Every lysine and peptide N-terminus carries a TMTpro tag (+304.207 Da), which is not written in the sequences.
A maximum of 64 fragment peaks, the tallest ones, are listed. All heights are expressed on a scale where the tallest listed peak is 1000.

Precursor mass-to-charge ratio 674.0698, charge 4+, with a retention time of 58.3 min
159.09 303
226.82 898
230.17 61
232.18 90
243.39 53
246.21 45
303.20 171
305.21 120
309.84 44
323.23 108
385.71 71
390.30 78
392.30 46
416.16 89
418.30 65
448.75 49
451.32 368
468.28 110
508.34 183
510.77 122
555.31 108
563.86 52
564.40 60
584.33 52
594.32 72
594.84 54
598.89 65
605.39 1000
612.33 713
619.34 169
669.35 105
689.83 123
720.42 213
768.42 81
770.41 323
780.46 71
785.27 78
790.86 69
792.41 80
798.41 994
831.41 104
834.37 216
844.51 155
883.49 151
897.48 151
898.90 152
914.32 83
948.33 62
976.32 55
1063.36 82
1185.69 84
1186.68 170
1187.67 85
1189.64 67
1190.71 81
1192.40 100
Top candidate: YSGWVESSDNDEHYDPGK
Conf.: high, 99%
Competing matches: none
Mods: only the fixed ones
Elemental formula: C106[13C]14H171N25[15N]4O41
Theoretical neutral mass: 2692.2538 Da
Precursor error: -1.4 ppm
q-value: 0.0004
Measured neutral mass: 2692.250 Da
Annotation: 451.32 y1 | 508.34 y2 | 605.39 y3 | 303.20 y3²⁺ | 720.42 y4 | 883.49 y5 | 510.77 y6²⁺ | 689.83 y9²⁺ | 790.86 y11²⁺ | 834.37 y12²⁺ | 898.90 y13²⁺ | 468.28 b1 | 555.31 b2 | 612.33 b3 | 798.41 b4 | 897.48 b5 | 594.32 b3-H2O | 584.33 a3 | 770.41 a4 | 416.16 internal HYD | 159.09 immonium W | 305.21 tag ion

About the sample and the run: The protein sample was treated with trypsin for digestion. Mass spectrometer used: Orbitrap Fusion Lumos.